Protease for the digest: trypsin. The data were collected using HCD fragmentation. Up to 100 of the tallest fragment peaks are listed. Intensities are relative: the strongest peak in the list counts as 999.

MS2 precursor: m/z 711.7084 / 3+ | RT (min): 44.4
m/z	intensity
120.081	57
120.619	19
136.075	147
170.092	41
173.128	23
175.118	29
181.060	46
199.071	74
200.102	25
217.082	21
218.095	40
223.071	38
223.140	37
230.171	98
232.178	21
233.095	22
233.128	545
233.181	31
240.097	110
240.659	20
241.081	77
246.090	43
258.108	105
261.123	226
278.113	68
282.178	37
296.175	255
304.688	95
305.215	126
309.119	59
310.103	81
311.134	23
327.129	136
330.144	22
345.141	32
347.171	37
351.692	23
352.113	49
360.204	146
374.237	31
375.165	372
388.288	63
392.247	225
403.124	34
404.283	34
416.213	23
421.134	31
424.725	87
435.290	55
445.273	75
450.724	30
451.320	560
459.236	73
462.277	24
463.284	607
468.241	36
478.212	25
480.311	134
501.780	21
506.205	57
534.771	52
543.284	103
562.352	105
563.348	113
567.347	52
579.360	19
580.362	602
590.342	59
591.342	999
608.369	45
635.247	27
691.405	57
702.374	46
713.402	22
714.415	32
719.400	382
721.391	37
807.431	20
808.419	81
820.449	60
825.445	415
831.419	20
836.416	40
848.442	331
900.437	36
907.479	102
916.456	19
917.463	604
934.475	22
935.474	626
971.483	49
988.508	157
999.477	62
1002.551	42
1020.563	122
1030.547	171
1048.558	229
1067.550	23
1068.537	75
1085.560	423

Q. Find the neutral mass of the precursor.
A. Subtract 1.00728 from the m/z and multiply the result by 3: 2132.103 Da.

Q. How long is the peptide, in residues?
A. A total of 13 residues.

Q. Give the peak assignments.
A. {"y_1 +K[+304.2071]": 451.320, "y_2 +E": 580.362, "y_4 +NM": 825.445, "y_5 +Y": 988.508, "y_6 +P": 1085.560, "y_6²⁺": 543.284, "b_1 +[+304.2071]-S": 392.247, "b_2 +A": 463.284, "b_3 +Q": 591.342, "b_4 +Q": 719.400, "b_5 +E": 848.442, "b_6 +S": 935.474, "b_7 +L": 1048.558, "y_2-H2O": 562.352, "y_4-H2O": 807.431, "y_4-NH3": 808.419, "y_5-NH3": 971.483, "y_6-H2O": 1067.550, "y_6-NH3": 1068.537, "y_6-NH3²⁺": 534.771, "b_2-H2O": 445.273, "b_4-NH3": 702.374, "b_5-NH3": 831.419, "b_6-H2O": 917.463, "b_7-H2O": 1030.547, "a_2": 435.290, "a_3": 563.348, "a_4": 691.405, "a_5": 820.449, "a_6": 907.479, "a_7": 1020.563, "internal ES-H2O": 199.071, "internal AQ": 200.102, "internal ES": 217.082, "internal NM-CO": 218.095, "internal PY-CO": 233.128, "internal QE-H2O": 240.097, "internal NM": 246.090, "internal QE": 258.108, "internal PY": 261.123, "internal YN": 278.113, "internal QES-H2O": 327.129, "internal QES": 345.141, "internal PYN": 375.165, "internal PYNM": 506.205, "internal PYNME": 635.247, "Y immonium": 136.075, "tag ion": 305.215}

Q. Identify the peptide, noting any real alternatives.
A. [+304.2071]-SAQQESLPYNMEK[+304.2071] 0.99

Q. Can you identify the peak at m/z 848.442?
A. m/z 848.442 is due to b_5, that is, the first 5 residues (SAQQE), charge 1+.

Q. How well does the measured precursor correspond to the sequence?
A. The theoretical value, m/z 711.7096, yields a relative error of -1.7 ppm.

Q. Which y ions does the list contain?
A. y1, y2, y4, y5 and y6.